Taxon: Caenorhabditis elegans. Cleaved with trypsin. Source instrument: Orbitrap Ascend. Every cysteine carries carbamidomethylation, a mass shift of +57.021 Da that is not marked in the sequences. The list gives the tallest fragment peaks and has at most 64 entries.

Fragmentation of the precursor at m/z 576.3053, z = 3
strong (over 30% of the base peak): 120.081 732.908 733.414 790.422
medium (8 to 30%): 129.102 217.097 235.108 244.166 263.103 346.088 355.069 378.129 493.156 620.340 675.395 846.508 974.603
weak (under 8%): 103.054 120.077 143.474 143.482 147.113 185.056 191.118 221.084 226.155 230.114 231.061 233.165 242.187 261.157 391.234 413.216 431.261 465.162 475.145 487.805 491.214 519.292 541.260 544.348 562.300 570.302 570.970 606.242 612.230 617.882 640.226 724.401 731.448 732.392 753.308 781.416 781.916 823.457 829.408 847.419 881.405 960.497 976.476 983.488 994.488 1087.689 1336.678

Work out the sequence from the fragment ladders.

The precursor m/z of 576.3053 at charge 3+ translates to a neutral mass of 1725.894 Da.

The y series is read from the C-terminus and starts from water plus a proton (19.018):
y1 147.113: +128.095 = K
y2 244.166: +97.053 = P
y3 391.234: +147.068 = F
y4 519.292: +128.058 = Q
y5 620.340: +101.048 = T
y7 846.508: +226.168 = perhaps L/I + L/I
y8 974.603: +128.095 = K
y9 1087.689: +113.086 = L/I
From the final y ion to the full peptide (MH+): 639.21 = a gap, left open

b ions read from the N-terminal end; the starting point is a proton (1.007):
b2 263.103: +262.096 = possibly D + F, or M + M (order not shown)
b3 378.129: +115.026 = D
b4 493.156: +115.027 = D
b5 640.226: +147.070 = F
b6 753.308: +113.082 = L/I
b7 881.405: +128.097 = K
b8 994.488: +113.083 = L/I
b(n) 1336.678: +342.190 = possibly R + W (order not shown)
Mass difference, last b ion to MH+ minus H2O: 372.21 = a gap, left open

Between the cleavages of b 994.488 and y 620.340, by the precursor mass: 113.08 = L/I

Putting the steps together: [262.096]DDFLKLLTQFPK. This is not a full sequence. Any L could be I.

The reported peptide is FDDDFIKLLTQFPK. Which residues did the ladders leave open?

FD weighs 262.095, for the gap of 262.096.
Peptide mass: 1725.898 Da (calculated).

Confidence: high, 99%
Assignments: {"y1": 147.113, "y2": 244.166, "y3": 391.234, "y4": 519.292, "y5": 620.340, "y7": 846.508, "y8": 974.603, "y8^2": 487.805, "y9": 1087.689, "y9^2": 544.348, "y10^2": 617.882, "y11^2": 675.395, "y12^2": 732.908, "y13^2": 790.422, "b2": 263.103, "b3": 378.129, "b4": 493.156, "b5": 640.226, "b6": 753.308, "b7": 881.405, "b8": 994.488, "b11": 1336.678, "y1-H2O": 129.102, "y2-H2O": 226.155, "y12-NH3^2": 724.401, "y13-H2O^2": 781.416, "y13-NH3^2": 781.916, "b4-H2O": 475.145, "b8-H2O": 976.476, "a2": 235.108, "a4": 465.162, "a5": 612.230, "precursor-H2O^3": 570.302, "int. TQ": 230.114, "int. DD": 231.061, "int. IK": 242.187, "int. DDD": 346.088, "int. DDFI": 491.214, "immonium F": 120.081, "y12^2 13C": 733.414}